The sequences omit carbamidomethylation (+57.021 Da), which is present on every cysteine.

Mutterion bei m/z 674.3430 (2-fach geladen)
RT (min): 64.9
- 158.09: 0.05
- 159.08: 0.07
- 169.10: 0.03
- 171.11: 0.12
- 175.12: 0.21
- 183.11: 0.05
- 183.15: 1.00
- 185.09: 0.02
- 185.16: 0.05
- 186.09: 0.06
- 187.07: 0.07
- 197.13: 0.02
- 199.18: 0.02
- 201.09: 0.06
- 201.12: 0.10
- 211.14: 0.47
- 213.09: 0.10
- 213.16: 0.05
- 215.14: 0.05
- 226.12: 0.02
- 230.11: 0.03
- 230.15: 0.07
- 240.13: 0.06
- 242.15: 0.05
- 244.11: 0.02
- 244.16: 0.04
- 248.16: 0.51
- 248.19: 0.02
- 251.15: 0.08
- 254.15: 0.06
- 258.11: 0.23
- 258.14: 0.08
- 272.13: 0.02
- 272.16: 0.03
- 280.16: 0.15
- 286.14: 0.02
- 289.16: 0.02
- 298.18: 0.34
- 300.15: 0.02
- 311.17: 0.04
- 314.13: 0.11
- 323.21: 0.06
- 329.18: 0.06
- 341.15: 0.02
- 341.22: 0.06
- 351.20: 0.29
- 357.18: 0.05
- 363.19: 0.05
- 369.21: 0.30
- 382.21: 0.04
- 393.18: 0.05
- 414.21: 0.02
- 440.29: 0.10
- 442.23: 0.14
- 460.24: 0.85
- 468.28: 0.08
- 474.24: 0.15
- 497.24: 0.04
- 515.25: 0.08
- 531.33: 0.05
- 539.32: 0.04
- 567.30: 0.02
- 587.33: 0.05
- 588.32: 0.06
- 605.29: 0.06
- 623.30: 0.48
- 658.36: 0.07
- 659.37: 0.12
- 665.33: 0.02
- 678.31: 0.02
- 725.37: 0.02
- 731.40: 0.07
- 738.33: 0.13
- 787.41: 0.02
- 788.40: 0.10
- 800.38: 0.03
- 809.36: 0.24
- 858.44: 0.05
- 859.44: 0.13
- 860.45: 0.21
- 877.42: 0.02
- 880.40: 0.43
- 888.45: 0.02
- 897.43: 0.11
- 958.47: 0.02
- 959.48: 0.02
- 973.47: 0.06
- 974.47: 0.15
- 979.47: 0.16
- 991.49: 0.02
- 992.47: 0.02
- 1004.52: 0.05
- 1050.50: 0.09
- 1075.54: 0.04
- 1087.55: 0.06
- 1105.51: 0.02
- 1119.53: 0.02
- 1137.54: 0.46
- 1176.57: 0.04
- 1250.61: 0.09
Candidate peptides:
1. PLSAVAADYPDTK	0.99
Calculated monoisotopic mass: 1346.6718 Da
Precursor error: -0.3 ppm
Backbone bonds with an ion: 11 of 12
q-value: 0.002
Species: Ruegeria pomeroyi
Order not shown by the fragments: T12-K13
Ions assigned:
internal SA 159.08
internal AV 171.11
internal LS-H2O 183.11
a2 183.15
internal PD-CO 185.09
internal AD 187.07
internal LS 201.12
b2 211.14
internal PD 213.09
y2-H2O 230.15
internal SAV-H2O 240.13
internal AVA 242.15
y2 248.16
internal LSA-H2O 254.15
internal AAD 258.11
internal SAV 258.14
internal LSA 272.16
b3-H2O 280.16
b3 298.18
internal PDT 314.13
internal SAVA 329.18
a4 341.22
b4-H2O 351.20
internal VAAD 357.18
y3 363.19
b4 369.21
y4-H2O 442.23
y4 460.24
b5 468.28
b6 539.32
y5-H2O 605.29
y5 623.30
precursor-H2O++ 665.33
y6 738.33
y7 809.36
y8 880.40
y9 979.47
y10 1050.50
y11-H2O 1119.53
y11 1137.54
y12 1250.61

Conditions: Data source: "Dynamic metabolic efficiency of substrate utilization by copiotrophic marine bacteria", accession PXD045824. Species listed for the study: Alteromonas macleodii and Ruegeria pomeroyi DSS-3. Digestion of the proteins employed trypsin. The peptides were measured on Orbitrap Fusion.